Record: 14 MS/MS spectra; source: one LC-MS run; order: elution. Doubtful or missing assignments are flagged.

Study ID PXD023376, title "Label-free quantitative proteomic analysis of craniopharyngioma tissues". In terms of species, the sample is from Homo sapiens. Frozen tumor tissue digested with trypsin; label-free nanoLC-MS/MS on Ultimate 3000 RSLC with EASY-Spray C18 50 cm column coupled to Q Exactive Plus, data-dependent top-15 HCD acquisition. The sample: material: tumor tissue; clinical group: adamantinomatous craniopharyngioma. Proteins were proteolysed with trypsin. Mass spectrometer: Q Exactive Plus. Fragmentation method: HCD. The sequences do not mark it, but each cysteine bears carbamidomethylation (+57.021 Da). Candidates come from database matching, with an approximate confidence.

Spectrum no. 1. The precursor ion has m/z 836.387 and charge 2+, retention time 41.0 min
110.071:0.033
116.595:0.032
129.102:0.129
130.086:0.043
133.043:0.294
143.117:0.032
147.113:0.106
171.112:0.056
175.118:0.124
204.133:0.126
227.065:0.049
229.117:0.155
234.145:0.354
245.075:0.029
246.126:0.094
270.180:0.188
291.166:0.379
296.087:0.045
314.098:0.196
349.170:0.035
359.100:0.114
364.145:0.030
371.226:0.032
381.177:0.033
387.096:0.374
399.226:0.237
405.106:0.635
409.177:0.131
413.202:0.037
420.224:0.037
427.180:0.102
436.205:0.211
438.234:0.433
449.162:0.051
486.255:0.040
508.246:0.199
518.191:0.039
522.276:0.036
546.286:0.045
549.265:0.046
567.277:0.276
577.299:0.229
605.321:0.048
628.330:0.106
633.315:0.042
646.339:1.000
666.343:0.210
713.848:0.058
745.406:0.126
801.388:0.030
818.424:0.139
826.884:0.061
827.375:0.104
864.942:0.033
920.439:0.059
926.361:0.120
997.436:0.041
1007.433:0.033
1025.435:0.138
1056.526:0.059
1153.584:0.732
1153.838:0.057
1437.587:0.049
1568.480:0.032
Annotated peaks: 147.113 = y1 +K, 234.145 = y2 +S, 349.170 = y3 +D, 436.205 = y4 +S, 646.339 = y6 +PI, 745.406 = y7 +V, 1056.526 = y10 +SSH, 1153.584 = y11 +P, 577.299 = y11++, 713.848 = y13++ +CL, 245.075 = b2 +ED, 405.106 = b3 +C, 518.191 = b4 +L, 926.361 = b8, 1025.435 = b9 +V, 129.102 = y1-H2O, 130.086 = y1-NH3, 628.330 = y6-H2O, 227.065 = b2-H2O, 387.096 = b3-H2O, 1007.433 = b9-H2O, 997.436 = a9, 826.884 = p-H2O++, 827.375 = p-NH3++, 413.202 = internal PISD, 508.246 = internal PSSHV, 110.071 = imm H, 133.043 = imm C(cam)
Leading candidate: EDCLPSSHVPISDSK selected as M+1
Conf.: almost certain

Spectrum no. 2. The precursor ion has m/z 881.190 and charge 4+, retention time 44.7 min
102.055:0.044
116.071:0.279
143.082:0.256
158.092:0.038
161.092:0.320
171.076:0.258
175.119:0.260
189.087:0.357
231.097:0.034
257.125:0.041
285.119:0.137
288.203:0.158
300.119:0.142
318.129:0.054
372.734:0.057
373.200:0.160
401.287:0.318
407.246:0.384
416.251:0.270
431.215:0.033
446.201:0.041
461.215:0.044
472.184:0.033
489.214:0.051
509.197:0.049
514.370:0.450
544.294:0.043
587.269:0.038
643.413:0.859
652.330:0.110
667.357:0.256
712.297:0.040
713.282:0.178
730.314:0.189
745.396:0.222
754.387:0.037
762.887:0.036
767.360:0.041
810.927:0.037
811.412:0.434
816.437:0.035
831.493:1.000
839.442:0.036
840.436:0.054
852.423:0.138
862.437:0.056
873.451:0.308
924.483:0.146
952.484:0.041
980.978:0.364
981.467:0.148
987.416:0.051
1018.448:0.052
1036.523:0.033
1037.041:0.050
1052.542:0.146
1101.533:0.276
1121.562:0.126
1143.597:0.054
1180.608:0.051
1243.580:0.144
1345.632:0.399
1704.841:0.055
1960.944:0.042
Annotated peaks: 175.119 = y1 +R, 667.357 = y7, 754.387 = y8 +S, 811.412 = y9 +G, 924.483 = y10 +I, 1052.542 = y12 +GA, 1180.608 = y13 +Q, 852.423 = y19++, 1960.944 = y22 +P[+15.9949]GS, 980.978 = y22++, 1101.533 = y25++ +P[+15.9949]GA, 257.125 = b4, 952.484 = b32+++, 158.092 = y1-NH3, 652.330 = b14-NH3++, 285.119 = internal GNP[+15.9949]
Leading candidate: GAAGIKGHRGFPGNP[+15.9949]GAP[+15.9949]GSP[+15.9949]GPAGQQGAIGSP[+15.9949]GPAGPR
Conf.: less likely
Lower-ranked matches: GAAGIKGHRGFP[+15.9949]GNPGAP[+15.9949]GSP[+15.9949]GPAGQQGAIGSP[+15.9949]GPAGPR (less likely)
Too few site-determining ions to place the modification firmly.

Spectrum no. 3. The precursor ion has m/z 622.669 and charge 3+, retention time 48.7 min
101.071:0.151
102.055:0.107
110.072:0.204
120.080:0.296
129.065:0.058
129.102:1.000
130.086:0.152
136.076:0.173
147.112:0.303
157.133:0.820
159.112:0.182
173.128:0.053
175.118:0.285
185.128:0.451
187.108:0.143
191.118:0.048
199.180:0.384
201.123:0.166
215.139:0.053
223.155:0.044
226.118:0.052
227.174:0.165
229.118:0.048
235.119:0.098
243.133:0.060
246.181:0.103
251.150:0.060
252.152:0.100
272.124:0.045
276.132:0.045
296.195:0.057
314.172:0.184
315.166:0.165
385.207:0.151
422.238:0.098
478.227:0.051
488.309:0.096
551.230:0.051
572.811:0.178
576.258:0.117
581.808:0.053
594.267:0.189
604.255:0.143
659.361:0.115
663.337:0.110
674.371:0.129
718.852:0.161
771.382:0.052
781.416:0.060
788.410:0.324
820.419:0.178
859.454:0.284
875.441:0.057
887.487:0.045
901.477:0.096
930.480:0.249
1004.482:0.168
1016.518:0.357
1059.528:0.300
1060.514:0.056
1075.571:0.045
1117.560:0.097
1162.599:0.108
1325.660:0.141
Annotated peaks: 147.112 = y1 +K, 246.181 = y2 +V, 173.128 = y3++ +V, 887.487 = y8, 1075.571 = y10 +ST, 1162.599 = y11 +S, 581.808 = y11++, 1325.660 = y12 +Y, 663.337 = y12++, 820.419 = y15++ +SVQ, 227.174 = b2 +LL, 129.102 = y1-H2O, 130.086 = y1-NH3, 718.852 = y13-NH3++, 296.195 = b3-H2O, 199.180 = a2, 315.166 = internal SVQ, 478.227 = internal SVQY, 101.071 = imm Q, 136.076 = imm Y
Leading candidate: LLSVQYSSTSSDRPVVK
Conf.: almost certain

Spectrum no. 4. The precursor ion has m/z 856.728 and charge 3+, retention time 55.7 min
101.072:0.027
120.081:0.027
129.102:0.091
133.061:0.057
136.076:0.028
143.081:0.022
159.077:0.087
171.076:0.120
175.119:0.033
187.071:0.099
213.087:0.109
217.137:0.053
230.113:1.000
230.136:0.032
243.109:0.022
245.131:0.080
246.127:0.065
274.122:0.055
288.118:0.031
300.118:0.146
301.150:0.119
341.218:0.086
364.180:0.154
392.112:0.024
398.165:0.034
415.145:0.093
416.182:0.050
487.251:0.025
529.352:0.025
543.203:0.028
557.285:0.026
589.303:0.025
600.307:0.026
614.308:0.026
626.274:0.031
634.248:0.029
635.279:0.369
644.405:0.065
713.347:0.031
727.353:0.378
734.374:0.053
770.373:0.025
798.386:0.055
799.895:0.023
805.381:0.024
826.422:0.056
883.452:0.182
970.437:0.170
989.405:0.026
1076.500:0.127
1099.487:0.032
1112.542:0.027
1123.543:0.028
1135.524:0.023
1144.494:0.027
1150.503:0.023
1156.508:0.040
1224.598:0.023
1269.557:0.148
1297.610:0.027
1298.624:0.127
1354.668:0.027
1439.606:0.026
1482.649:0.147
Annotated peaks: -
Leading candidate: unassigned

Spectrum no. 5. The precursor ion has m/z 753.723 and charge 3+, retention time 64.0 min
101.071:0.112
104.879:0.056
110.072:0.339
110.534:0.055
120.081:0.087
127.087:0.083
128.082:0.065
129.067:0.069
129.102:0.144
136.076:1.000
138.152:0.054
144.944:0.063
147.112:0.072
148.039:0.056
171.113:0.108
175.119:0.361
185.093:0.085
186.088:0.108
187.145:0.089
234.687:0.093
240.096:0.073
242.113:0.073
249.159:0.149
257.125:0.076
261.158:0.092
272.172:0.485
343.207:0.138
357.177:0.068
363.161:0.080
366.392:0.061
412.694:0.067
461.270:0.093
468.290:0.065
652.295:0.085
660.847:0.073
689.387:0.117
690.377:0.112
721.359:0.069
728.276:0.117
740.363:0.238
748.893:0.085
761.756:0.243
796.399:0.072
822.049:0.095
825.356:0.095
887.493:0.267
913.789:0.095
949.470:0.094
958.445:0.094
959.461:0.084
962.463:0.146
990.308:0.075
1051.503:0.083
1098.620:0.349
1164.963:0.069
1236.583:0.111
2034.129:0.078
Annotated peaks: 147.112 = y1 +K, 261.158 = y3 +GG, 461.270 = y5 +SL, 689.387 = y7 +DL, 257.125 = b2 +QQ, 721.359 = b13++, 129.102 = y1-H2O, 240.096 = b2-NH3, 363.161 = b6-H2O++, 825.356 = b7-NH3, 412.694 = b7-H2O++, 101.071 = a1, 110.072 = imm H
Leading candidate: QQPHDHVITSANLQDLSLGGK selected as M+1
Conf.: highly likely

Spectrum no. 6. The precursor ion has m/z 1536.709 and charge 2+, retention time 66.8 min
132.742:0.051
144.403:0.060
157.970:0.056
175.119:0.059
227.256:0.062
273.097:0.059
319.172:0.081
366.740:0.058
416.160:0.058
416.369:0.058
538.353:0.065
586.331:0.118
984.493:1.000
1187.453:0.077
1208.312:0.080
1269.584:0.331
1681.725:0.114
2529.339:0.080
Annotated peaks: 175.119 = y1 +R, 319.172 = y3 +GS, 586.331 = y6 +GPI, 984.493 = y10, 1269.584 = y13 +P[+15.9949]GD
Leading candidate: GPQGLQGQQGGAGPTGP[+15.9949]P[+15.9949]GEP[+15.9949]GDP[+15.9949]GPMGPIGSR
Conf.: less likely
Lower-ranked matches: GP[+15.9949]QGLQGQQGGAGPTGPP[+15.9949]GEP[+15.9949]GDP[+15.9949]GPMGPIGSR (less likely); GPQGLQGQQGGAGP[+15.9949]TGPP[+15.9949]GEP[+15.9949]GDP[+15.9949]GPMGPIGSR (less likely)
Too few site-determining ions to place the modification firmly.

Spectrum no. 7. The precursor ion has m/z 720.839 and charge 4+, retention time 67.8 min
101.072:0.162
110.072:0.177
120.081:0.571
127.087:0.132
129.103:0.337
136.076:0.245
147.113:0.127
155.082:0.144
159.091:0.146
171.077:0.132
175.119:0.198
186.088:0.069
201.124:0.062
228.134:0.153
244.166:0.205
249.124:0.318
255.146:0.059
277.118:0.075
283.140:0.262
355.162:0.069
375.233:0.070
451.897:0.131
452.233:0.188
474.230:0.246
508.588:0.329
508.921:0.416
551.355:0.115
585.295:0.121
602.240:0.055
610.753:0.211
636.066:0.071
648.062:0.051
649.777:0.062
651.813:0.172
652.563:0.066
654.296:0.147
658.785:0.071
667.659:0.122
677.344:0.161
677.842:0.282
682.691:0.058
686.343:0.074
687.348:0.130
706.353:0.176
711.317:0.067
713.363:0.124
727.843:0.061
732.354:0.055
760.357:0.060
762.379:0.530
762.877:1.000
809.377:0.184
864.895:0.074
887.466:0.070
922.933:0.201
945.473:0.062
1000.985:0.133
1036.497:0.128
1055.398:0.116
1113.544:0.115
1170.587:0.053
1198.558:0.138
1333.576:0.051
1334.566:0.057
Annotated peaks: 175.119 = y1 +R, 375.233 = y3 +SL, 727.843 = y12++, 809.377 = y13++ +Y, 922.933 = y15++ +VQ, 1000.985 = y17++ +GV, 667.659 = y17+++, 1036.497 = y18++ +A, 651.813 = y23++++, 277.118 = b2 +FE, 864.895 = y14-NH3++, 249.124 = a2, 228.134 = internal AGV, 283.140 = internal PGQ, 101.072 = imm Q, 110.072 = imm H, 120.081 = imm F, 136.076 = imm Y
Leading candidate: FEPGQSYAGVVQYSHSQM[+15.9949]QEHVSLR
Conf.: about even

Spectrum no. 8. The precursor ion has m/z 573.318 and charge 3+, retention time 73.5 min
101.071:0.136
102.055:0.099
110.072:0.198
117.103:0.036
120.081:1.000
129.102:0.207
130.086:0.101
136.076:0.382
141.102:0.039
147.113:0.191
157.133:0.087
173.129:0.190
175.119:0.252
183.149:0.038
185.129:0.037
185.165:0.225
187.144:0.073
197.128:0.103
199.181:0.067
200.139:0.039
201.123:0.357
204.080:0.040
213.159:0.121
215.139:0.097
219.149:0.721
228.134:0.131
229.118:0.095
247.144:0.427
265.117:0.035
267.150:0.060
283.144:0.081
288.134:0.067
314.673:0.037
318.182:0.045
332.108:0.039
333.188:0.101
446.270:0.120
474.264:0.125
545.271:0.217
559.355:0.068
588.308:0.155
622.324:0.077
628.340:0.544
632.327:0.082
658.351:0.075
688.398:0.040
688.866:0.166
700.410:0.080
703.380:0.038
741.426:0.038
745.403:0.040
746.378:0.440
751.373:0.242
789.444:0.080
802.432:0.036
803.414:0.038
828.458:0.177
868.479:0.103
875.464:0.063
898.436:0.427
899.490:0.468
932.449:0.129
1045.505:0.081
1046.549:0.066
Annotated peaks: 175.119 = y1 +R, 545.271 = y5, 658.351 = y6 +L, 868.479 = y8 +PL, 745.403 = y14++, 228.134 = b2 +VQ, 703.380 = b7-H2O, 200.139 = a2, 101.071 = imm Q, 102.055 = imm E
Leading candidate: VQPPPTTQPLLPGSER selected as M+1
Conf.: about even

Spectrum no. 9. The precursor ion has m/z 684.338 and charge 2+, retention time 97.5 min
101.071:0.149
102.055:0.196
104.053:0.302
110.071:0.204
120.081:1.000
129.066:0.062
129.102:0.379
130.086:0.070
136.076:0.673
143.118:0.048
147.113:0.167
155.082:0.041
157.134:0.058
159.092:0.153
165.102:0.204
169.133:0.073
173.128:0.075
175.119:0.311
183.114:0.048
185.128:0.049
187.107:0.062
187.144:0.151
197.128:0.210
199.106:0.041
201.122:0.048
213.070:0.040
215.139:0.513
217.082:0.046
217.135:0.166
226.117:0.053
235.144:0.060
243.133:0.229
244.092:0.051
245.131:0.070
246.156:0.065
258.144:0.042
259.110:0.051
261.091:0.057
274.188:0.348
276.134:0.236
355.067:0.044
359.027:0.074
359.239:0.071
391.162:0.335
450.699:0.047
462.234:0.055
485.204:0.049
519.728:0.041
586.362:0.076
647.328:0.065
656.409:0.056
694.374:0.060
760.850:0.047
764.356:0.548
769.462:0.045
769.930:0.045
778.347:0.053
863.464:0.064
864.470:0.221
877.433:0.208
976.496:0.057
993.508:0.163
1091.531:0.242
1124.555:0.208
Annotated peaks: 175.119 = y1 +R, 274.188 = y2 +V, 764.356 = y6, 877.433 = y7 +L, 976.496 = y8 +V, 1091.531 = y9 +D, 276.134 = b2 +FQ, 391.162 = b3 +D, 259.110 = b2-NH3, 244.092 = internal QD, 101.071 = imm Q, 120.081 = imm F, 136.076 = imm Y
Leading candidate: FQDVLPYDDVR selected as M+1
Conf.: almost certain

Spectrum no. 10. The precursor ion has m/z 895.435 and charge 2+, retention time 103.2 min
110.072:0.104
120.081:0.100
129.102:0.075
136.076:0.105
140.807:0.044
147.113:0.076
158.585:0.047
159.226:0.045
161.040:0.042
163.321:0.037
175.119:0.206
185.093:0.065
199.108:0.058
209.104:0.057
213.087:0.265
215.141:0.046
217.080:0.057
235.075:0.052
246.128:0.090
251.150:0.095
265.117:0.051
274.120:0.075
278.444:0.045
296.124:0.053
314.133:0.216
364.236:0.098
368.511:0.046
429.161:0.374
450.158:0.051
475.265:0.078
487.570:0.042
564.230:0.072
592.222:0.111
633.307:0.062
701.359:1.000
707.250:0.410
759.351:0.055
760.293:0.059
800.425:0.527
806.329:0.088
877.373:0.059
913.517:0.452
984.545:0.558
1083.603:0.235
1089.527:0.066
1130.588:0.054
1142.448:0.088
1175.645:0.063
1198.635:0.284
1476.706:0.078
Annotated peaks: 175.119 = y1 +R, 475.265 = y4 +SNV, 701.359 = y6 +PE, 800.425 = y7 +V, 913.517 = y8 +L, 984.545 = y9 +A, 1083.603 = y10 +V, 1198.635 = y11 +D, 1476.706 = y13 +DY, 213.087 = b2 +PD, 314.133 = b3 +T, 429.161 = b4 +D, 592.222 = b5 +Y, 707.250 = b6 +D, 806.329 = b7 +V, 877.373 = b8 +A, 1089.527 = b10 +LV, 296.124 = b3-H2O, 185.093 = a2, 564.230 = a5, 217.080 = internal DT, 136.076 = imm Y
Leading candidate: PDTDYDVALVPESNVR
Conf.: almost certain

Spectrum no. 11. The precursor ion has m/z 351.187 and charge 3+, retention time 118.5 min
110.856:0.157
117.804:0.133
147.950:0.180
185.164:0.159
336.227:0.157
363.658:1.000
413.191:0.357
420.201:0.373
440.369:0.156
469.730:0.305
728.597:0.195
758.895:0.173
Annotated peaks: 420.201 = y4
Leading candidate: SKSEKAGSEK selected as M+1
Conf.: about even

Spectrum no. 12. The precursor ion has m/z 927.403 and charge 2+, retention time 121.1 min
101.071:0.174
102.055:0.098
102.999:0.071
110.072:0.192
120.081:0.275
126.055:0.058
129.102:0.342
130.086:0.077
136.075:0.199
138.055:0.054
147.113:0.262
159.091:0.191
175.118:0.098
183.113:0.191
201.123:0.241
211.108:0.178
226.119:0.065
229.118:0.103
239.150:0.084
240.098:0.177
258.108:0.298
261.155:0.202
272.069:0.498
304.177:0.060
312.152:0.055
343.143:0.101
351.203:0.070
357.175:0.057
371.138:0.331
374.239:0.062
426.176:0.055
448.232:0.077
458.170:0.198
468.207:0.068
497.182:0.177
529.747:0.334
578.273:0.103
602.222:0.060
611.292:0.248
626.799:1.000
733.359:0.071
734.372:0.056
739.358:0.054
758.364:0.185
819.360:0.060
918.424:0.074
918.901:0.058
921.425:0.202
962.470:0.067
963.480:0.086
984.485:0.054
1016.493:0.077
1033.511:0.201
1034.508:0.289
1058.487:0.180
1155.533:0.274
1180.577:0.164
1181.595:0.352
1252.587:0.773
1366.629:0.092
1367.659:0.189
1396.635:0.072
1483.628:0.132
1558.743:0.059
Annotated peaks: 175.118 = y1 +R, 448.232 = y3 +WS, 611.292 = y4 +Y, 758.364 = y5 +F, 921.425 = y6 +Y, 1058.487 = y7 +H, 529.747 = y7++, 1155.533 = y8 +P, 578.273 = y8++, 1252.587 = y9 +P, 626.799 = y9++, 1396.635 = y11 +GS, 272.069 = b2 +CQ[-17.0265], 371.138 = b3 +V, 458.170 = b4 +S, 602.222 = b6 +GS, 497.182 = b5-H2O, 343.143 = a3, 918.901 = p-NH3++, 183.113 = internal Q[-17.0265]V-CO, 211.108 = internal Q[-17.0265]V, 110.072 = imm H, 120.081 = imm F, 136.075 = imm Y, 159.091 = imm W
Leading candidate: CQ[-17.0265]VSGSPPHYFYWSR
Conf.: more likely than not

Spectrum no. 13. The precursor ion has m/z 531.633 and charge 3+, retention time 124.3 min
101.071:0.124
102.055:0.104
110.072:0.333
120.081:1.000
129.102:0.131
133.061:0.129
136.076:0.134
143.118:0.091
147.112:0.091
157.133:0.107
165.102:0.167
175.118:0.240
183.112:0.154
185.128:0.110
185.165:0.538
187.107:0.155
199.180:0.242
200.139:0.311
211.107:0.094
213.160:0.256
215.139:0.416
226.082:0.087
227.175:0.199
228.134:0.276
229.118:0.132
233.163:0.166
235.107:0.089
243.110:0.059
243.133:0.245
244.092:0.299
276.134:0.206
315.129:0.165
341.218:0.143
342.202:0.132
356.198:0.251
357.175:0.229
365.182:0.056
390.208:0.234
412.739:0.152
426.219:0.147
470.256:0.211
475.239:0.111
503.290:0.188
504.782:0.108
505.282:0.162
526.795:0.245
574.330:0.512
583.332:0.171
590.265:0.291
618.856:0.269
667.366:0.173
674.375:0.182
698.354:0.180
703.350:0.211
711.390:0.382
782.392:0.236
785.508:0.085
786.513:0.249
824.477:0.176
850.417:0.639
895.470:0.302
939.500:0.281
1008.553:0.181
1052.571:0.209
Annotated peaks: 175.118 = y1 +R, 390.208 = y4 +GSA, 503.290 = y5 +L, 574.330 = y6 +A, 711.390 = y7 +H, 356.198 = y7++, 824.477 = y8 +L, 412.739 = y8++, 939.500 = y9 +D, 470.256 = y9++, 1052.571 = y10 +L, 526.795 = y10++, 583.332 = y11++ +L, 618.856 = y12++ +A, 229.118 = b2 +LN[+0.9840], 357.175 = b3 +Q, 674.375 = b13++, 211.107 = b2-H2O, 315.129 = internal N[+0.9840]QA, 342.202 = internal LLD, 101.071 = imm Q, 110.072 = imm H
Leading candidate: LN[+0.9840]QALLDLHALGSAR
Conf.: about even
Lower-ranked matches: LNQ[+0.9840]ALLDLHALGSAR (about even); LNQALLDLHALGSAR selected as M+1 (less likely)

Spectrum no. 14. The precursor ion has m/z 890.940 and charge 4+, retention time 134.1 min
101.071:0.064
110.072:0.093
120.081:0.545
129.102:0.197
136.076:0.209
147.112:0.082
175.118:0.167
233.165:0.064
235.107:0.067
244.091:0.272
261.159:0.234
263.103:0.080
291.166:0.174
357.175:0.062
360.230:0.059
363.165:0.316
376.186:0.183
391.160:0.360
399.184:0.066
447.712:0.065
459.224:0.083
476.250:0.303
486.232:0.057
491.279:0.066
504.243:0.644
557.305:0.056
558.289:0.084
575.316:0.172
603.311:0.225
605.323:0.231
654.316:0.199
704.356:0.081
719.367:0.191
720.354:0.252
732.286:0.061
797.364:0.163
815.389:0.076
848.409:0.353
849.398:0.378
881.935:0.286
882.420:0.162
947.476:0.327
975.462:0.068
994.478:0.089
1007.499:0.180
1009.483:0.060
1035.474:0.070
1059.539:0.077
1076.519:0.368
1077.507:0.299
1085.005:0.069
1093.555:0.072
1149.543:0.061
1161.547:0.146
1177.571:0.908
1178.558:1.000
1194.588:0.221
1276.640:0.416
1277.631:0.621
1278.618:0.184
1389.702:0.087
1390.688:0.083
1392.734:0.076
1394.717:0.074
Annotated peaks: 147.112 = y1 +K, 654.316 = y6, 1392.734 = y14, 1277.631 = y25++, 797.364 = b6, 399.184 = b6++, 447.712 = b7++ +P, 1007.499 = b8 +L, 1035.474 = b18++, 1085.005 = b19++ +V, 129.102 = y1-H2O, 101.071 = imm Q, 110.072 = imm H, 136.076 = imm Y
Leading candidate: RPHDYQPLPGMSEN[+0.9840]PSVYVPGVVSTVVPDSAHK
Conf.: about even